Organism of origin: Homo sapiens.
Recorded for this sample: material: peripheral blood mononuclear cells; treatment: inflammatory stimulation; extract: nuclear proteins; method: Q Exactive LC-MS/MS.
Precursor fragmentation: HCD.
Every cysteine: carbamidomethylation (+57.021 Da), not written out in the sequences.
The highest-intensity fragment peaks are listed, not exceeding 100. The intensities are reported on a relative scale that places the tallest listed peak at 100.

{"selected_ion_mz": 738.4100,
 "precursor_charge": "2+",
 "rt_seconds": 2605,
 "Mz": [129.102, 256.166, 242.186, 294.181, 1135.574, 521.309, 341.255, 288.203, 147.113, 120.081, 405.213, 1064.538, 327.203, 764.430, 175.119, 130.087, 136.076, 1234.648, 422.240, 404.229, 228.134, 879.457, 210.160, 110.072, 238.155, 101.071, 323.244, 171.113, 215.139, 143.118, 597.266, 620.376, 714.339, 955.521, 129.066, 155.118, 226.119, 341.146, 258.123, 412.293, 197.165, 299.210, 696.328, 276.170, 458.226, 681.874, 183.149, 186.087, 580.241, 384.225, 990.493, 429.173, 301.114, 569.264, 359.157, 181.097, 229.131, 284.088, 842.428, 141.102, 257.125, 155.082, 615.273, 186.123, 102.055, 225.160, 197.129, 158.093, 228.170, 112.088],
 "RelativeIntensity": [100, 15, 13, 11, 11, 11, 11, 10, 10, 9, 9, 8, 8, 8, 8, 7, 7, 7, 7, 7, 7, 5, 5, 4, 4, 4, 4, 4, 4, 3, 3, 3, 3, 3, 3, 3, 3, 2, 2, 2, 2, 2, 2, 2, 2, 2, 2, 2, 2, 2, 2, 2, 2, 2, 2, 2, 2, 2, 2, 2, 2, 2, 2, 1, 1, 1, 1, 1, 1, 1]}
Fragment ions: 147.113 -> y1 +K, 294.181 -> y2 +F, 422.240 -> y3 +Q, 521.309 -> y4 +V, 620.376 -> y5 +V, 764.430 -> y7 +GS, 879.457 -> y8 +D, 1064.538 -> y10 +GQ, 1135.574 -> y11 +A, 1234.648 -> y12 +V, 681.874 -> y13²⁺ +K, 242.186 -> b2 +LK, 341.255 -> b3 +V, 412.293 -> b4 +A, 955.521 -> b10, 129.102 -> y1-H2O, 130.087 -> y1-NH3, 276.170 -> y2-H2O, 404.229 -> y3-H2O, 405.213 -> y3-NH3, 990.493 -> y9-NH3, 225.160 -> b2-NH3, 323.244 -> b3-H2O, 228.134 -> VAG internal, 257.125 -> AGQ internal, 299.210 -> KVA internal, 301.114 -> GQD internal, 327.203 -> VVQ internal, 359.157 -> DGSV internal, 101.071 -> immonium Q, 120.081 -> immonium F
Best match: LKVAGQDGSVVQFK
Match probability: 90%
Lower-ranked matches: n/a
Chemical formula: C66H110N18O20 | Theoretical neutral mass: 1474.8144 Da | Share of listed intensity explained: 70% | Backbone bonds with an ion: 11 of 13